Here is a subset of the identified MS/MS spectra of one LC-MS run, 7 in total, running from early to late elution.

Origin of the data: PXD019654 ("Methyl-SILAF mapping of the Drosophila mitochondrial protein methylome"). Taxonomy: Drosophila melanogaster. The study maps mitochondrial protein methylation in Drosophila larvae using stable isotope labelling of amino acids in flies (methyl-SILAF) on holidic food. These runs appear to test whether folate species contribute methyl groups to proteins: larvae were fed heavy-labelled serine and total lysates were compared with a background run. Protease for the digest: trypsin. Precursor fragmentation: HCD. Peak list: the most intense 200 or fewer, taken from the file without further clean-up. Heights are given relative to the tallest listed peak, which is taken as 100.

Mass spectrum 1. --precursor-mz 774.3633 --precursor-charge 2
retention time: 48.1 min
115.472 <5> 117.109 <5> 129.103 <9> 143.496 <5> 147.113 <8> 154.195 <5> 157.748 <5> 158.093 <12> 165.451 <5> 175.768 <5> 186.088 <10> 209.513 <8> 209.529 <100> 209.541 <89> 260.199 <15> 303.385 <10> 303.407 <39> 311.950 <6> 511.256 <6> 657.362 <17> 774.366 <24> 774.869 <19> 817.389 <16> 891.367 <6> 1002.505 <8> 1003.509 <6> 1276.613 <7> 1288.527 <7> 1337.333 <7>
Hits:
1. NASDSAGKC(+57.02)PANDLK (prob. 90%)
Peak assignments: 774.366 [precursor(2+)] | 774.869 [precursor(2+) isotope] | 657.362 [y6] | 817.389 [y7] | 260.199 [y2] | 158.093 [a2] | 186.088 [b2] | 129.103 [y1-H2O] | 1002.505 [y9] | 147.113 [y1] | 1288.527 [b13] | 1003.509 [y9 isotope] | 891.367 [b9] | 511.256 [PANDL internal]

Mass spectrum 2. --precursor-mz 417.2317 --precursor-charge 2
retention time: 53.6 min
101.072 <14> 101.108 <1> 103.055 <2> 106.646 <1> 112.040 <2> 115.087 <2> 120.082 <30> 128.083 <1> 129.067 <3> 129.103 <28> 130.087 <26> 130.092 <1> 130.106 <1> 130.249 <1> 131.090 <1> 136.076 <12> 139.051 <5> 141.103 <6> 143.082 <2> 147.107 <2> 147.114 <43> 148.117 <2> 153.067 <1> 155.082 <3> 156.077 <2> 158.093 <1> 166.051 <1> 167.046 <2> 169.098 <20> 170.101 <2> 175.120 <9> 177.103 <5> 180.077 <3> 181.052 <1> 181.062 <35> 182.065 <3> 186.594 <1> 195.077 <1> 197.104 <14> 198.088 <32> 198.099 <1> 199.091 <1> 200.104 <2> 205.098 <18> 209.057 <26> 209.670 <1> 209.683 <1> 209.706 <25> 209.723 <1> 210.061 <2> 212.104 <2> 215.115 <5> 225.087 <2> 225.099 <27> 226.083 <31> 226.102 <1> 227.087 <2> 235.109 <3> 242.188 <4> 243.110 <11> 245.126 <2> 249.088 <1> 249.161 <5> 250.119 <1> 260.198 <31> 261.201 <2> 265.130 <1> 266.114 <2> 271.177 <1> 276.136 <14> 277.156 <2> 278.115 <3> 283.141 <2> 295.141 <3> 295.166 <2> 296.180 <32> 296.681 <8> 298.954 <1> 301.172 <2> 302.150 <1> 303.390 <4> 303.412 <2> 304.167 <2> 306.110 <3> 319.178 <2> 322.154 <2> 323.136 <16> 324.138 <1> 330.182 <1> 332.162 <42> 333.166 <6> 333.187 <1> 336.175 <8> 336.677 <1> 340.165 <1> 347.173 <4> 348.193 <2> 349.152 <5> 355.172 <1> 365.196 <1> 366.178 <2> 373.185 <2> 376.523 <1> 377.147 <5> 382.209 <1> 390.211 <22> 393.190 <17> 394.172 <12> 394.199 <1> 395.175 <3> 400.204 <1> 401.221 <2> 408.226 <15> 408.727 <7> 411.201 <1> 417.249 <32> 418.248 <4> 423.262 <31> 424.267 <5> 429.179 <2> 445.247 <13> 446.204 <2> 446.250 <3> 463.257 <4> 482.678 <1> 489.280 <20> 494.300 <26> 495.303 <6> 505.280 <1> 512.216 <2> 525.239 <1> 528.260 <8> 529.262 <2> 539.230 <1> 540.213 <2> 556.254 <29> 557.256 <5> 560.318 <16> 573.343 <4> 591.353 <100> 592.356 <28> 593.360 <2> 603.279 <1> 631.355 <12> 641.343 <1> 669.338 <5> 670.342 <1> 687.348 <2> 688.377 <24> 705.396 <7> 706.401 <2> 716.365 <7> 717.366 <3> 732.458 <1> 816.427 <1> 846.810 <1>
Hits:
1. QNPAYLK (prob. 99%)
Peak assignments: 591.353 [y5] | 147.114 [y1] | 332.162 [PAY internal] | 296.180 [y5(2+)] | 226.083 [b2-NH3] | 423.262 [y3] | 260.198 [y2] | 556.254 [b5-H2O] | 592.356 [y5 isotope] | 129.103 [y1-H2O] | 225.099 [b2-H2O] | 494.300 [y4] | 130.087 [y1-NH3] | 169.098 [PA internal] | 393.190 [b4-H2O] | 323.136 [b3-NH3] | 408.226 [precursor-H2O(2+)] | 101.072 [a1] | 445.247 [PAYL internal] | 394.172 [b4-NH3] | 136.076 [immonium Y] | 243.110 [b2] | 296.681 [y5(2+) isotope] | 705.396 [y6] | 408.727 [precursor-H2O(2+) isotope] | 141.103 [PA-CO internal] | 333.166 [PAY internal isotope] | 495.303 [y4 isotope] | 557.256 [b5-H2O isotope] | 215.115 [a2] | 249.161 [YL-CO internal] | 669.338 [b6-H2O] | 424.267 [y3 isotope] | 242.188 [y2-H2O] | 446.250 [PAYL internal isotope] | 235.109 [AY internal] | 395.175 [b4-NH3 isotope] | 277.156 [YL internal] | 706.401 [y6 isotope] | 446.204 [NPAY internal] | 593.360 [y5 2nd isotope] | 212.104 [NP internal] | 170.101 [PA internal isotope] | 687.348 [b6] | 148.117 [y1 isotope] | 261.201 [y2 isotope] | 227.087 [b2-NH3 isotope] | 348.193 [AYL internal] | 322.154 [b3-H2O] | 283.141 [NPA internal] | 226.102 [b2-H2O isotope] | 670.342 [b6-H2O isotope] | 411.201 [b4] | 340.165 [b3] | 101.108 [immonium K] | 130.106 [y1-H2O isotope] | 324.138 [b3-NH3 isotope]
Another precursor seems to contribute: FGAAVGASR (2+), giving 175.120 [y1] | 205.098 [b2] | 276.136 [b3] | 347.173 [b4] | 390.211 [y4] | 489.280 [y5] | 560.318 [y6] | 631.355 [y7] | 688.377 [y8]

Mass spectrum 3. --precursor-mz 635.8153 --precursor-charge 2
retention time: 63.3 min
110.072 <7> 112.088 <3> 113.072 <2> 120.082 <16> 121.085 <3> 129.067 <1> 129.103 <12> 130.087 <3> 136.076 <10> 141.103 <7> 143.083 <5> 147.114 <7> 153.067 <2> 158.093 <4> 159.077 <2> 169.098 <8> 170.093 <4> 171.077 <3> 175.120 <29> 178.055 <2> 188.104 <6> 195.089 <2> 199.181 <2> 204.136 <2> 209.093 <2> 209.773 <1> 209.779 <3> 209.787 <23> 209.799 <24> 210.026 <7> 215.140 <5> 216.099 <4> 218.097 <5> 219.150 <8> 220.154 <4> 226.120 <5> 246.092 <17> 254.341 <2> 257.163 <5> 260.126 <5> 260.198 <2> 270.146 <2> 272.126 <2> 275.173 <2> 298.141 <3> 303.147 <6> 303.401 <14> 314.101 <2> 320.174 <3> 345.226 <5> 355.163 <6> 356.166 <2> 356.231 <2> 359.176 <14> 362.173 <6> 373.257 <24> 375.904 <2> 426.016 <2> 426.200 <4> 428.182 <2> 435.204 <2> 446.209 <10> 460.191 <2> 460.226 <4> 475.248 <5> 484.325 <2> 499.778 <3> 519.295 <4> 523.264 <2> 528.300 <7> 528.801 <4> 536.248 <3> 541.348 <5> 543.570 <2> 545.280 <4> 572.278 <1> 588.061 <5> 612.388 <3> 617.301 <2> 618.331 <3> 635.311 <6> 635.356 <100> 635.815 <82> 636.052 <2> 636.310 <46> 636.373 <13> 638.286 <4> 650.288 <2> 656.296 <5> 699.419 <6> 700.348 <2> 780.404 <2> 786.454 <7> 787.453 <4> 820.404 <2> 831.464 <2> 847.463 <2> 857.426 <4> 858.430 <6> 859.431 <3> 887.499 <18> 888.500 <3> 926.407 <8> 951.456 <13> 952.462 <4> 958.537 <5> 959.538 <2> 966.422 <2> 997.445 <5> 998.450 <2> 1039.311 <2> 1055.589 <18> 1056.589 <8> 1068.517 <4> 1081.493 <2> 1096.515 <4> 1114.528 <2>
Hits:
1. YRSENFEAVR (prob. 99%)
Peak assignments: 635.815 [precursor(2+)] | 175.120 [y1] | 120.082 [immonium F] | 951.456 [y8] | 136.076 [immonium Y] | 926.407 [b7] | 303.147 [b2-NH3] | 345.226 [y3] | 997.445 [b8] | 257.163 [y2-NH3] | 1068.517 [a9] | 545.280 [y9-H2O(2+)] | 952.462 [y8 isotope] | 158.093 [y1-NH3] | 1096.515 [b9] | 320.174 [b2] | 112.088 [immonium R-NH3] | 536.248 [b4] | 121.085 [immonium F isotope] | 998.450 [b8 isotope] | 650.288 [b5]

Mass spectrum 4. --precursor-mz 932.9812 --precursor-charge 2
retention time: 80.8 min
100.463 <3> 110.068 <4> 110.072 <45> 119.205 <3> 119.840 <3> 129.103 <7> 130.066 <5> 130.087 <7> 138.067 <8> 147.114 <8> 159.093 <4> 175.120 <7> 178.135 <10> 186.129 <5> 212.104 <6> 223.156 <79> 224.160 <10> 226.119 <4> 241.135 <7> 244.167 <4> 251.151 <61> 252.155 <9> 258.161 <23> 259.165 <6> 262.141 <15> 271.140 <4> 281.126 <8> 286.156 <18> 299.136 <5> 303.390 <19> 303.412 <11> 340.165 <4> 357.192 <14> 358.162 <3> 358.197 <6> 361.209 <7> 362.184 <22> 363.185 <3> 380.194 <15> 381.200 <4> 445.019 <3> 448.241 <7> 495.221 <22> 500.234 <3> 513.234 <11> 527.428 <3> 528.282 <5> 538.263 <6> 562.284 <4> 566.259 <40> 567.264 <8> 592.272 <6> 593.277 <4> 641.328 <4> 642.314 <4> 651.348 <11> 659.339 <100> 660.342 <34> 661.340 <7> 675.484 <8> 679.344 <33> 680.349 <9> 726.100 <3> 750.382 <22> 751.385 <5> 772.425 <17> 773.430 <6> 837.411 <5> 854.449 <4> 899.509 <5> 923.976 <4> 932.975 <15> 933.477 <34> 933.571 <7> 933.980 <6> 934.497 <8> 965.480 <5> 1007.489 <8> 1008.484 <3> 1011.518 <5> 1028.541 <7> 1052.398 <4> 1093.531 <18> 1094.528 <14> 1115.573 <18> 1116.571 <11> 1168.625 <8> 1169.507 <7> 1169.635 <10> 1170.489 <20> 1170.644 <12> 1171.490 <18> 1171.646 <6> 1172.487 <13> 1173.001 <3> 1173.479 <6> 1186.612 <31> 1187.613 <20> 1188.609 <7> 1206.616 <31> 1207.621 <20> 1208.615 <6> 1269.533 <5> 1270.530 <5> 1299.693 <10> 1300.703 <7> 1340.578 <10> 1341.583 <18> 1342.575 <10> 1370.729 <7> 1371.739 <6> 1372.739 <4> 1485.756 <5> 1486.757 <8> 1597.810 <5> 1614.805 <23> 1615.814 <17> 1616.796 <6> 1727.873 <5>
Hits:
1. HIEDAIASQQLPNSVDK (prob. 99%)
Peak assignments: 659.339 [y6] | 223.156 [a2] | 251.151 [b2] | 110.072 [immonium H] | 566.259 [b5] | 660.342 [y6 isotope] | 679.344 [b6] | 1206.616 [b11] | 1186.612 [y11] | 1614.805 [y15] | 362.184 [b3-H2O] | 495.221 [b4] | 750.382 [b7] | 1187.613 [y11 isotope] | 1207.621 [b11 isotope] | 1115.573 [y10] | 1093.531 [b10] | 1615.814 [y15 isotope] | 772.425 [y7] | 380.194 [b3] | 932.975 [precursor(2+)] | 262.141 [y2] | 1094.528 [b10 isotope] | 651.348 [a6] | 1116.571 [y10 isotope] | 513.234 [PNSVD internal] | 1299.693 [y12] | 224.160 [a2 isotope] | 680.349 [b6 isotope] | 252.155 [b2 isotope] | 567.264 [b5 isotope] | 281.126 [PNS-H2O internal] | 1486.757 [y14 isotope] | 147.114 [y1] | 361.209 [y3] | 661.340 [y6 2nd isotope] | 129.103 [y1-H2O] | 448.241 [y4] | 1188.609 [y11 2nd isotope] | 1370.729 [y13] | 130.087 [y1-NH3] | 1028.541 [y9] | 1300.703 [y12 isotope] | 1208.615 [b11 2nd isotope] | 538.263 [b10-H2O(2+)] | 1371.739 [y13 isotope] | 773.430 [y7 isotope] | 212.104 [PN internal] | 837.411 [b8] | 1485.756 [y14] | 1727.873 [y16] | 299.136 [PNS internal] | 751.385 [b7 isotope] | 965.480 [b9] | 1011.518 [y9-NH3] | 562.284 [y5] | 1372.739 [y13 2nd isotope] | 923.976 [precursor-H2O(2+)] | 641.328 [y6-H2O] | 381.200 [b3 isotope] | 642.314 [y6-NH3] | 358.162 [IED internal] | 363.185 [b3-H2O isotope]

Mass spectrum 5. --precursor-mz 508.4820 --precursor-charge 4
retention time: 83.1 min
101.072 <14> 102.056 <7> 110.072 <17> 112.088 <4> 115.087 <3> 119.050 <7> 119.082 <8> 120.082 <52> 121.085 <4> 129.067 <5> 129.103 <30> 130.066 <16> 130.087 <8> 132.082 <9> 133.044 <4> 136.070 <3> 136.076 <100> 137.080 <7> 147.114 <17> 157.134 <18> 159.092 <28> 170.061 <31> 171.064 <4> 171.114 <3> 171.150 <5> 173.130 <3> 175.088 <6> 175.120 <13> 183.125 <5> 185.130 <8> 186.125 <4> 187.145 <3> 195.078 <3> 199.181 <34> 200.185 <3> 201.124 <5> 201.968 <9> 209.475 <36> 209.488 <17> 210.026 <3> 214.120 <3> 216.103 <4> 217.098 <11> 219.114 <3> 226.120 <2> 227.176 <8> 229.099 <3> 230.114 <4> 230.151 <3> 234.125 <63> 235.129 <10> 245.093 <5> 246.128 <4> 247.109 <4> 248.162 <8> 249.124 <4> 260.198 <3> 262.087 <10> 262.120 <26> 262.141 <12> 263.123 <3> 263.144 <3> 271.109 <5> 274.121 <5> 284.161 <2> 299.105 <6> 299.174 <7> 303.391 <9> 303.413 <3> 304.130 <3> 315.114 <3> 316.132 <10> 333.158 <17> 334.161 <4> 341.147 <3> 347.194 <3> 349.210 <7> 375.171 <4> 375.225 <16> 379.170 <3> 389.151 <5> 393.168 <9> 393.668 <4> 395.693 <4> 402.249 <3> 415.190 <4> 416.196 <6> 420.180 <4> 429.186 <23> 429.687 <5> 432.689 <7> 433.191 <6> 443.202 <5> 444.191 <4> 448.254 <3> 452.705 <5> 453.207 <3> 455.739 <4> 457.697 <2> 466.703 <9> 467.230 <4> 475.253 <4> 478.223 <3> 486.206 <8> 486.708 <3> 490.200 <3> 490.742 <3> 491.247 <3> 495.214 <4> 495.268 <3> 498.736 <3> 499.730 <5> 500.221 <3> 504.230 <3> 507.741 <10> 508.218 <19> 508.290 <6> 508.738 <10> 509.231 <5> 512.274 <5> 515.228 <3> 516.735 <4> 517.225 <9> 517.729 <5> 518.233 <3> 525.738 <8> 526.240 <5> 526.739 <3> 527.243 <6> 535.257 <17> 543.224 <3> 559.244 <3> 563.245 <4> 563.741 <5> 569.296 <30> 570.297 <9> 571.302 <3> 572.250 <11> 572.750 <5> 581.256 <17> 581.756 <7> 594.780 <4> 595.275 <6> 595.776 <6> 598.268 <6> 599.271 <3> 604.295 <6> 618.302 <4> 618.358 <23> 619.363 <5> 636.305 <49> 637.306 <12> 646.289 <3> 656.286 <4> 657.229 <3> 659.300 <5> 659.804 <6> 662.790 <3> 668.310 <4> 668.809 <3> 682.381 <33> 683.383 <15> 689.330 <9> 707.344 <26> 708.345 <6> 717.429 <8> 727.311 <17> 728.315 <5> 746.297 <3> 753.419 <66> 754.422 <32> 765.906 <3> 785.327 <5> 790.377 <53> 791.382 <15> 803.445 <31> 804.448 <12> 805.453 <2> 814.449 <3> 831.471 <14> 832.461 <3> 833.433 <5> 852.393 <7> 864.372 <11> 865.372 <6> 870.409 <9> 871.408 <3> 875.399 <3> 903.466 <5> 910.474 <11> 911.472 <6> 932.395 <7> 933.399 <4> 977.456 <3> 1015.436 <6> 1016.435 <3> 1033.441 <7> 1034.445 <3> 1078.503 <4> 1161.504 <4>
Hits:
1. KTC(+57.02)HEEFTQYATC(+57.02)LDK (prob. 99%)
Peak assignments: 136.076 [immonium Y] | 120.082 [immonium F] | 636.305 [y5] | 129.103 [y1-H2O] | 707.344 [y6] | 147.114 [y1] | 110.072 [immonium H] | 581.256 [b9(2+)] | 535.257 [y4] | 375.225 [y3] | 101.072 [immonium Q] | 637.306 [y5 isotope] | 262.141 [y2] | 572.250 [b9-H2O(2+)] | 466.703 [b7(2+)] | 870.409 [y7] | 689.330 [y6-H2O] | 393.168 [b6(2+)] | 517.225 [b8(2+)] | 130.087 [y1-NH3] | 137.080 [immonium Y isotope] | 1033.441 [b8] | 932.395 [b7] | 852.393 [y7-H2O] | 581.756 [b9(2+) isotope] | 102.056 [immonium E] | 1015.436 [b8-H2O] | 708.345 [y6 isotope] | 527.243 [b4] | 572.750 [b9-H2O(2+) isotope] | 517.729 [b8(2+) isotope] | 785.327 [b6] | 389.151 [C(+57.02)LD internal] | 121.085 [immonium F isotope] | 1161.504 [b9] | 393.668 [b6(2+) isotope] | 133.044 [immonium C(cam)] | 656.286 [b5] | 375.171 [TC(+57.02)L internal] | 933.399 [b7 isotope] | 490.200 [TC(+57.02)LD internal] | 871.408 [y7 isotope] | 543.224 [HEEF internal] | 662.790 [b10(2+)] | 1034.445 [b8 isotope] | 1016.435 [b8-H2O isotope] | 263.144 [y2 isotope] | 230.151 [b2] | 518.233 [b8(2+) 2nd isotope] | 457.697 [b7-H2O(2+)]

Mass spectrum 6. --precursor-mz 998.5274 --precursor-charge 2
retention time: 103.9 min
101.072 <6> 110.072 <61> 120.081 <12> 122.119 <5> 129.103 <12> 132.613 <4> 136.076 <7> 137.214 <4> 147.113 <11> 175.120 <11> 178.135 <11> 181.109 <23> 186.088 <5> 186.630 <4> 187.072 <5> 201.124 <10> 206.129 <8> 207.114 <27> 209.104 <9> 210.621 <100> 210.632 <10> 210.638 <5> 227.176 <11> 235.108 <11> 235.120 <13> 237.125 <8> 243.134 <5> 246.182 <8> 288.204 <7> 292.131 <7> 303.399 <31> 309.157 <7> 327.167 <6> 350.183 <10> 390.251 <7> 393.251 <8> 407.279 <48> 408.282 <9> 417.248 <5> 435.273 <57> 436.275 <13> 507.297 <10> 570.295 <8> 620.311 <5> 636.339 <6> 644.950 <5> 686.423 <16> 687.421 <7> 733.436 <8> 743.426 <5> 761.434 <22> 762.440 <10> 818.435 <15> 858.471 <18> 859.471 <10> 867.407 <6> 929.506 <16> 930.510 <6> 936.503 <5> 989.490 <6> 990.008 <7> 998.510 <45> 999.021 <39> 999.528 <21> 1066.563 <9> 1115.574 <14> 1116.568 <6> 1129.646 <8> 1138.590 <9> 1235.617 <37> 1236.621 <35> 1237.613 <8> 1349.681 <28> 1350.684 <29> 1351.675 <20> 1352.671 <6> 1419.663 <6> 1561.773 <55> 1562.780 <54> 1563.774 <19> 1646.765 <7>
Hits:
1. LLAHPTQPSLAC(+57.02)AENFVK (prob. 99%)
Peak assignments: 110.072 [immonium H] | 435.273 [b4] | 1561.773 [y14] | 1562.780 [y14 isotope] | 407.279 [a4] | 1235.617 [y11] | 1236.621 [y11 isotope] | 761.434 [b7] | 1563.774 [y14 2nd isotope] | 436.275 [b4 isotope] | 120.081 [immonium F] | 129.103 [y1-H2O] | 227.176 [b2] | 147.113 [y1] | 507.297 [y4] | 762.440 [b7 isotope] | 408.282 [a4 isotope] | 246.182 [y2] | 393.251 [y3] | 1129.646 [b11] | 733.436 [a7] | 990.008 [precursor-NH3(2+)] | 309.157 [PTQ-H2O internal] | 636.339 [y5] | 867.407 [y7] | 101.072 [immonium Q] | 327.167 [PTQ internal] | 743.426 [b7-H2O]

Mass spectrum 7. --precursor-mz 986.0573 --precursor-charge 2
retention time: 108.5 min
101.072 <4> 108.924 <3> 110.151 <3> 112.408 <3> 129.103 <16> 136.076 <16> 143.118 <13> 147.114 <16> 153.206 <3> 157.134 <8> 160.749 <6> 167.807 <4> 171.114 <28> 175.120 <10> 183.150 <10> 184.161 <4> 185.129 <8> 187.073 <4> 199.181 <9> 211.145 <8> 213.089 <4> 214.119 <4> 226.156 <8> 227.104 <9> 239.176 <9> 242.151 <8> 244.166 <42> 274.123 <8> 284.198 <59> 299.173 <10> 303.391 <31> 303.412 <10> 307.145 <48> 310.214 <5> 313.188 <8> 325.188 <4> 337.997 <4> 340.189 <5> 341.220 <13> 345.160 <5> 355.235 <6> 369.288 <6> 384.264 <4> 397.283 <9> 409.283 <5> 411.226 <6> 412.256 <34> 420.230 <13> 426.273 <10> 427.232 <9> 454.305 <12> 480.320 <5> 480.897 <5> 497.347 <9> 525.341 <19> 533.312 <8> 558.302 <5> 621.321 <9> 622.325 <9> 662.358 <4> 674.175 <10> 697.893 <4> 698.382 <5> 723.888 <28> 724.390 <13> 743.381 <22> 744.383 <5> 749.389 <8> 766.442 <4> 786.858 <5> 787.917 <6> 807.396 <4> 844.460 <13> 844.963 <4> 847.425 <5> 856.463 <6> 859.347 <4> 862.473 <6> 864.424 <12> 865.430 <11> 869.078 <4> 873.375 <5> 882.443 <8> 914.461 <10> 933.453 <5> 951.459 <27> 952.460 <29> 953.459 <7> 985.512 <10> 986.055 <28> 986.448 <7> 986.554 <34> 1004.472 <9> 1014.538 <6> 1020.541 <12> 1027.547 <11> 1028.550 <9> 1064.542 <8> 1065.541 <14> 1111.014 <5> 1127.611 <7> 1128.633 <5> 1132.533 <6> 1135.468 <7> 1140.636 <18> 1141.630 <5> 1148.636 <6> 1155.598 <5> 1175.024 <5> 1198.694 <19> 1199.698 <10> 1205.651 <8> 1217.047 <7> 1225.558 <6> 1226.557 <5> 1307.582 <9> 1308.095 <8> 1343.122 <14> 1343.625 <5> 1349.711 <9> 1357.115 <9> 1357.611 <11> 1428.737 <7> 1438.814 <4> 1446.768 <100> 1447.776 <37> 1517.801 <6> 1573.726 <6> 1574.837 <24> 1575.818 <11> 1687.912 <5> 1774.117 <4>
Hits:
1. AVIIGAPGSGKGTISELIC(+57.02)K (prob. 99%)
Peak assignments: 1446.768 [y14] | 284.198 [b3] | 307.145 [y2] | 1447.776 [y14 isotope] | 986.554 [precursor(2+) isotope] | 171.114 [b2] | 723.888 [y14(2+)] | 986.055 [precursor(2+)] | 1574.837 [y16] | 525.341 [b6] | 147.114 [y1] | 129.103 [y1-H2O] | 844.460 [y17(2+)] | 420.230 [y3] | 143.118 [a2] | 724.390 [y14(2+) isotope] | 454.305 [b5] | 1020.541 [y9] | 497.347 [a6] | 397.283 [b4] | 427.232 [PGSGK internal] | 1349.711 [y13] | 749.389 [y6] | 1205.651 [y11] | 242.151 [IGA internal] | 533.312 [y4] | 787.917 [y16(2+)] | 355.235 [IIGA internal] | 369.288 [a4] | 862.473 [y7] | 1517.801 [y15] | 1148.636 [y10] | 1687.912 [y17] | 662.358 [y5] | 766.442 [b9] | 844.963 [y17(2+) isotope]